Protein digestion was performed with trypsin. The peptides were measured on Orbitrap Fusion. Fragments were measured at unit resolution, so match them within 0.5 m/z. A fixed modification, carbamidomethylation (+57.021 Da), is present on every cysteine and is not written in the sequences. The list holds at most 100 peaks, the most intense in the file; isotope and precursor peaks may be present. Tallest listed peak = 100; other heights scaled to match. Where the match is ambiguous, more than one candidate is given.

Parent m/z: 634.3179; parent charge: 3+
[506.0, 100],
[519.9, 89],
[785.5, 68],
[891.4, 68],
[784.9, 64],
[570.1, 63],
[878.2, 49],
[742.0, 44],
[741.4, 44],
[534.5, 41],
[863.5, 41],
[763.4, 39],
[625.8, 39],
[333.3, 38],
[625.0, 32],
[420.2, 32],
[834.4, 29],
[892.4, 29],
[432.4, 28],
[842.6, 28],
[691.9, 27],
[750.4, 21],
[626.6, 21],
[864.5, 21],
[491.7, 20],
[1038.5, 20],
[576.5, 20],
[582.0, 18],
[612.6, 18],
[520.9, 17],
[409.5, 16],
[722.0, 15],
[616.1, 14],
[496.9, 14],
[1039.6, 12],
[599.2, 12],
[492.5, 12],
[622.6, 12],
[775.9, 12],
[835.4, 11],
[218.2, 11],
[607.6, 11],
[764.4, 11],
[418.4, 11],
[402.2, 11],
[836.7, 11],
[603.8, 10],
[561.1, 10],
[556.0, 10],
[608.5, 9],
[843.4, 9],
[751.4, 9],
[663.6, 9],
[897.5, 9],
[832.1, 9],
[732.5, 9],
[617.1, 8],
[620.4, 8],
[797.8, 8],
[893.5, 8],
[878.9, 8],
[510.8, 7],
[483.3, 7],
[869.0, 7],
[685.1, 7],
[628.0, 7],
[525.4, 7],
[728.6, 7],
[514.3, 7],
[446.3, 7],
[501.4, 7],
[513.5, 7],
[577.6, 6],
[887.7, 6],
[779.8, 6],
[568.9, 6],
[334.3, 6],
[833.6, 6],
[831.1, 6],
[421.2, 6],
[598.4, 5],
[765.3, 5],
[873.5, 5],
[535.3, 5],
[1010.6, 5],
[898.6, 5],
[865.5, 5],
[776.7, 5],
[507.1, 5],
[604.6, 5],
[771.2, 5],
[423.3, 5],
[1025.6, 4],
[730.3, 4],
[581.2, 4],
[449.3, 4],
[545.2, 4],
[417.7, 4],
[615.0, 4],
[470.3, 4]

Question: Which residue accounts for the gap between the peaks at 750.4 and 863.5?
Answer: With a residue mass of 113.1, leucine or isoleucine (L/I) matches the gap of 113.1.

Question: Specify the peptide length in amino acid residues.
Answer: It has 20 residues.

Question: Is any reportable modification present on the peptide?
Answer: None to report.

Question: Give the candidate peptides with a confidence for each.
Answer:
1) GGAGHGSLIIFGAEDVSDAK	0.99

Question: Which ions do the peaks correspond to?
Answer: 218.2: y2, 333.3: y3, 420.2: y4, 763.4: y7, 834.4: y8, 417.7: y8++, 891.4: y9, 1038.5: y10, 519.9: y10++, 576.5: y11++, 750.4: b9, 863.5: b10, 432.4: b10++, 1010.6: b11, 506.0: b11++, 534.5: b12++, 570.1: b13++, 691.9: b15++, 741.4: b16++, 784.9: b17++, 842.6: b18++, 878.2: b19++, 402.2: y4-H2O, 501.4: y5-H2O, 873.5: y9-H2O, 496.9: b11-H2O++, 561.1: b13-H2O++, 775.9: b17-H2O++, 732.5: b16-H2O++ or b9-H2O, 421.2: y4 isotope, 751.4: b9 isotope, 764.4: y7 isotope, 835.4: y8 isotope, 864.5: b10 isotope, 892.4: y9 isotope, 1039.6: y10 isotope